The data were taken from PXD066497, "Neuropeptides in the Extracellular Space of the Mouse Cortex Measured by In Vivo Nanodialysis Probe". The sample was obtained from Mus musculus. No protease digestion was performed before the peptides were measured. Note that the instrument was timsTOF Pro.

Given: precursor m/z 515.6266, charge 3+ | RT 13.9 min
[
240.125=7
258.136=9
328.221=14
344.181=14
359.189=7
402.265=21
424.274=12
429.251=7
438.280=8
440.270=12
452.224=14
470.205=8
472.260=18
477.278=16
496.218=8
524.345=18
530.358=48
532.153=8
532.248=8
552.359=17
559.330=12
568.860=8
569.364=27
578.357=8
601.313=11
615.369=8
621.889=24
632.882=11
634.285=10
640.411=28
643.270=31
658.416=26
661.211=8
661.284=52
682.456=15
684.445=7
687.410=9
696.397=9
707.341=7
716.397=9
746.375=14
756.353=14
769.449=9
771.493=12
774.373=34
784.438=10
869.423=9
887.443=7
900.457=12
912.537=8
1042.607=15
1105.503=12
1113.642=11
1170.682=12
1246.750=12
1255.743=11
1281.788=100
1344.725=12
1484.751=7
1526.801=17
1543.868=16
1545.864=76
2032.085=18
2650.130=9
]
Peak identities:
y4	402.265
y5 +K	530.358
y6 +Q	658.416
y7 +I	771.493
y11(2+)	621.889
b4	532.248
b5 +E	661.284
b6 +L	774.373
b7 +I	887.443
b5-H2O	643.270
b6-H2O	756.353
b7-H2O	869.423
TEL internal	344.181
EKT internal	359.189
Top candidate: [Acetyl]-MEKTELIQKAKLA (0.99)
Chemical formula: C68H121N17O21S
Calculated mass: 1543.8644 Da
Error: -4.1 ppm
Backbone bonds with an ion: 7 of 12
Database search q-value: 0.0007
Protein match: 14-3-3 protein theta (Ywhaq, P68254)
Position in protein: 1-13
Species: Mus musculus